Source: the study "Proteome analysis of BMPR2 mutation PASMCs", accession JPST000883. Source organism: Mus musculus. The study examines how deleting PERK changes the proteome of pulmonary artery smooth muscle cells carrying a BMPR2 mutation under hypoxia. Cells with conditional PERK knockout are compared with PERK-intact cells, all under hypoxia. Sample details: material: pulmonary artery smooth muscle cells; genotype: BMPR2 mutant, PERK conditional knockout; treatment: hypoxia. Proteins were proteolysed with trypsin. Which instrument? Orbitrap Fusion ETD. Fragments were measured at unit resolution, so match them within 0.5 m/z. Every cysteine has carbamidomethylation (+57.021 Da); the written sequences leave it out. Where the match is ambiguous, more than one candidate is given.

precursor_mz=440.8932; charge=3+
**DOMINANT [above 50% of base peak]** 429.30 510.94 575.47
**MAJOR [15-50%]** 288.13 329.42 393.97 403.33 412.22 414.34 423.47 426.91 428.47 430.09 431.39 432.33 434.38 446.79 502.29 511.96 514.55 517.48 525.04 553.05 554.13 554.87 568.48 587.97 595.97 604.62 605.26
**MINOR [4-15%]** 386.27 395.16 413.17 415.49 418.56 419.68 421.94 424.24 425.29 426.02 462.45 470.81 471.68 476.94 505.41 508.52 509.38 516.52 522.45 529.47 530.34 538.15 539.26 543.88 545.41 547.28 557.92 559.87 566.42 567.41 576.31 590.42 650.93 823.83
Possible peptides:
- GNEQSFRVDLR (prob. 0.99)
Chemical formula: C55H89N19O19
Theoretical neutral mass: 1319.6582 Da
Error: -0.3 ppm
Matched intensity: 26%
Cleavages seen: 5 of 10
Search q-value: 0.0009
Order not fixed by the main ion series: G1-N2, S5-R7, V8-D9, L10-R11
Fragment matches: 288.13: y2; 403.33: y3 or y6++; 429.30: b4; 446.79: y7++; 502.29: y4; 510.94: y8++; 517.48: b9++; 575.47: y9++